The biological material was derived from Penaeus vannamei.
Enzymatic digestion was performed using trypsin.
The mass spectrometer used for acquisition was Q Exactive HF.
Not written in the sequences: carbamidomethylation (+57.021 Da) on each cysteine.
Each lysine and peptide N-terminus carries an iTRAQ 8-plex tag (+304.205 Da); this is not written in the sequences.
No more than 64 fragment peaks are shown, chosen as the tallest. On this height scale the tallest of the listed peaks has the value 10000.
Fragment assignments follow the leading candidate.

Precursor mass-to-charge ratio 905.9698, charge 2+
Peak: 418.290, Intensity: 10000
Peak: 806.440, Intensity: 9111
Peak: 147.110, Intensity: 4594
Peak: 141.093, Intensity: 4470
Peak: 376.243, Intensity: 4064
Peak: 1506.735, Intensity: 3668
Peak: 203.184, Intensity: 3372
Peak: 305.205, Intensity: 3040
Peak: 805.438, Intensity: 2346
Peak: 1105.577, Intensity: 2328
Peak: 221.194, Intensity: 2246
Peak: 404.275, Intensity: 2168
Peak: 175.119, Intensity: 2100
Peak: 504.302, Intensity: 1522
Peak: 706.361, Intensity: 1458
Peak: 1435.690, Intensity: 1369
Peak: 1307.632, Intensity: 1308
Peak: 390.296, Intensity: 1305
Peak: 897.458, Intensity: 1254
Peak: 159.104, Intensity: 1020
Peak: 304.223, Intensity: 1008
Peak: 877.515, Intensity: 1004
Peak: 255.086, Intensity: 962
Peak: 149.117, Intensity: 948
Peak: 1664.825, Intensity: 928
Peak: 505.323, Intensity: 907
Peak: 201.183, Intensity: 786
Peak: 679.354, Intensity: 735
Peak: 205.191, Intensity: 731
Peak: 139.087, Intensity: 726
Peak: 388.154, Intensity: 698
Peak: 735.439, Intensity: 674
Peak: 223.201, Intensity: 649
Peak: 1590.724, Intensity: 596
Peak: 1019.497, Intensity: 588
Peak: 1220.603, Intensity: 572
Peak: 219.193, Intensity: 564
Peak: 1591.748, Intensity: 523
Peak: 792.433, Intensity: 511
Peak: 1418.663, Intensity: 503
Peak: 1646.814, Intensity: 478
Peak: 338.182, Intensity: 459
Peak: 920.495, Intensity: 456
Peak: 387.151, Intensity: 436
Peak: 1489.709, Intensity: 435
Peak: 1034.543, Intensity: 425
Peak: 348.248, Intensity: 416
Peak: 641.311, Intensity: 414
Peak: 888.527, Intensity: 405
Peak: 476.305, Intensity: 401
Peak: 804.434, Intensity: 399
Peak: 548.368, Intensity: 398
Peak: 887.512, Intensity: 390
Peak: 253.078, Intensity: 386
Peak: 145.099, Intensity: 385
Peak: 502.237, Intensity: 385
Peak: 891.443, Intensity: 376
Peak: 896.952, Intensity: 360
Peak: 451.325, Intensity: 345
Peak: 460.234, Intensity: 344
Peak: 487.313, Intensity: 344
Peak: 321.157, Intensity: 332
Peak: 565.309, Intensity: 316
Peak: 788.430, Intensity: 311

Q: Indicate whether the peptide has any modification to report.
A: Negative.

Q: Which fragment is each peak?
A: 175.119 (y1); 338.182 (y2); 565.309 (y4); 679.354 (y5); 792.433 (y6); 920.495 (y7); 1034.543 (y8); 1105.577 (y9); 1220.603 (y10); 1307.632 (y11); 1435.690 (y12); 376.243 (b1); 504.302 (b2); 706.361 (b4); 891.443 (b6); 1019.497 (b7); 321.157 (y2-NH3); 1418.663 (y12-NH3); 348.248 (a1); 476.305 (a2); 896.952 (prec-H2O++); 897.458 (prec-NH3++)

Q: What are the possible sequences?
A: AQSDANQINNLYR [confident]

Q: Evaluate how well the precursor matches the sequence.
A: A theoretical m/z of 905.9711 puts the error at -1.4 ppm.

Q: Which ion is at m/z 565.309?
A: m/z 565.309 = y4; the last 4 residues (NLYR), charge 1+.

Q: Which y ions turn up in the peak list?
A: y1, y2, y4, y5, y6, y7, y8, y9, y10, y11 and y12.